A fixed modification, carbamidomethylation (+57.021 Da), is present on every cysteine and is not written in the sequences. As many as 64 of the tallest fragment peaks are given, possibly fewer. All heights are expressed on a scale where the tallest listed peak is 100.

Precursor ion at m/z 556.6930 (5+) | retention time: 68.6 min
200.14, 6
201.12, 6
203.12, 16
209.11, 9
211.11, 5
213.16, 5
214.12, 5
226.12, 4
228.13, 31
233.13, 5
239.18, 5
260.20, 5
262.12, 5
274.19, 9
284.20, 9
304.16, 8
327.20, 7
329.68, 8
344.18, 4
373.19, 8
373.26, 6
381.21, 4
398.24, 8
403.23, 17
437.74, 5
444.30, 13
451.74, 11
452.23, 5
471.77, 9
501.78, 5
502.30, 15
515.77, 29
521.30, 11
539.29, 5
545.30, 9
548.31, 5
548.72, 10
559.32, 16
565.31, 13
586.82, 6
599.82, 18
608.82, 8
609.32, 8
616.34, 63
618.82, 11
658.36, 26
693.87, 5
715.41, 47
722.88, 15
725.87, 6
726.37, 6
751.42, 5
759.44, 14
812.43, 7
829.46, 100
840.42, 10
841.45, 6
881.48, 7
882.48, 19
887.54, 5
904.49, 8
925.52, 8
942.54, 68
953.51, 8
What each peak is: 274.19 -> y2 | 373.26 -> y3 | 444.30 -> y4 | 559.32 -> y5 | 759.44 -> y7 | 887.54 -> y8 | 545.30 -> y10++ | 618.82 -> y11++ | 725.87 -> y13++ | 521.30 -> b4 | 658.36 -> b5 | 329.68 -> b5++ | 451.74 -> b7++ | 515.77 -> b8++ | 344.18 -> b8+++ | 565.31 -> b9++ | 608.82 -> b10++ | 722.88 -> b12++ | 586.82 -> y11-CH4SO++ | 693.87 -> y13-CH4SO++ | 599.82 -> b10-H2O++ | 373.19 -> internal PFQ | 609.32 -> b10++ isotope | 726.37 -> y13++ isotope
Candidate peptides: {"RLNHHPFQVSIDVM[Oxidation]SDKTVDAVVR": "99%"}
Theoretical neutral mass: 2778.4235 Da
Precursor mass error: +1.8 ppm
Share of listed intensity explained: 32%
Bonds covered: 16 of 23
Observed mass: 2778.429 Da
Residues whose order the peaks leave open: R1-H4, P6-F7, S15-D16, T18-V19, V23-R24

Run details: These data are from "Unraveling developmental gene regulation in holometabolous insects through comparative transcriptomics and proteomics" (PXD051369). The sample comes from Bombyx mori. The sample: material: whole animal; time: pupa, day 3 post-pupation; stage: pupa. Digestion enzyme: trypsin. Spectra from Orbitrap Exploris 480, fragmentation method HCD.